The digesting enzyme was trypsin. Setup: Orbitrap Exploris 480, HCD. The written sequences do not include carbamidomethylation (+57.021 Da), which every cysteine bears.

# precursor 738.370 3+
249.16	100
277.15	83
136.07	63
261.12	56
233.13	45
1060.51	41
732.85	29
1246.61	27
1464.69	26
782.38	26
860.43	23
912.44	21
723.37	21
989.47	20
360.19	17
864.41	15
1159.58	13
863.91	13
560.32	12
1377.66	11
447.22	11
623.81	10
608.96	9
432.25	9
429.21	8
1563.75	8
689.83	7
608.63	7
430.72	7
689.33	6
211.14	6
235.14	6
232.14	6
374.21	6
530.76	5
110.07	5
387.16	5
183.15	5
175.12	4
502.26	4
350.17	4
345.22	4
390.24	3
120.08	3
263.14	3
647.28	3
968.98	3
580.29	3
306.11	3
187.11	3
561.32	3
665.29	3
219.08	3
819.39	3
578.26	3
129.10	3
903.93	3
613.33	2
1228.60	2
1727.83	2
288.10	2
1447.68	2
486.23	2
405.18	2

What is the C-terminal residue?
Arginine, written R.

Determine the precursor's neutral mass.
It comes to 2212.088 Da, via (m/z − 1.00728) × 3.

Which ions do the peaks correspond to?
175.12 (y(1) +R), 232.14 (y(2) +G), 345.22 (y(3) +L), 432.25 (y(4) +S), 723.37 (y(6) +YQ), 860.43 (y(7) +H), 430.72 (y(7)++), 989.47 (y(8) +E), 1060.51 (y(9) +A), 530.76 (y(9)++), 1159.58 (y(10) +V), 580.29 (y(10)++), 1246.61 (y(11) +S), 623.81 (y(11)++), 1377.66 (y(12) +M), 689.33 (y(12)++), 1464.69 (y(13) +S), 732.85 (y(13)++), 1563.75 (y(14) +V), 782.38 (y(14)++), 863.91 (y(15)++ +Y), 912.44 (y(16)++ +P), 608.63 (y(16)+++), 968.98 (y(17)++ +L), 277.15 (b(2) +YL), 390.24 (b(3) +L), 486.23 (y(8)-H2O++), 1228.60 (y(11)-H2O), 249.16 (a(2)), 183.15 (int. LP-CO), 187.11 (int. VS), 211.14 (int. LP), 219.08 (int. SM), 233.13 (int. PY-CO), 235.14 (int. YV-CO), 261.12 (int. PY), 263.14 (int. YV), 288.10 (int. SMS-H2O), 306.11 (int. SMS), 350.17 (int. YVS), 360.19 (int. PYV), 374.21 (int. LPY), 405.18 (int. VSMS), 447.22 (int. PYVS), 578.26 (int. PYVSM), 665.29 (int. PYVSMS), 110.07 (imm. H), 136.07 (imm. Y), 608.96 (y(16)+++ M+1), 689.83 (y(12)++ M+1), 864.41 (y(15)++ M+1)

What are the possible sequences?
YLLPYVSMSVAEHYQSLGR
Match probability: 99%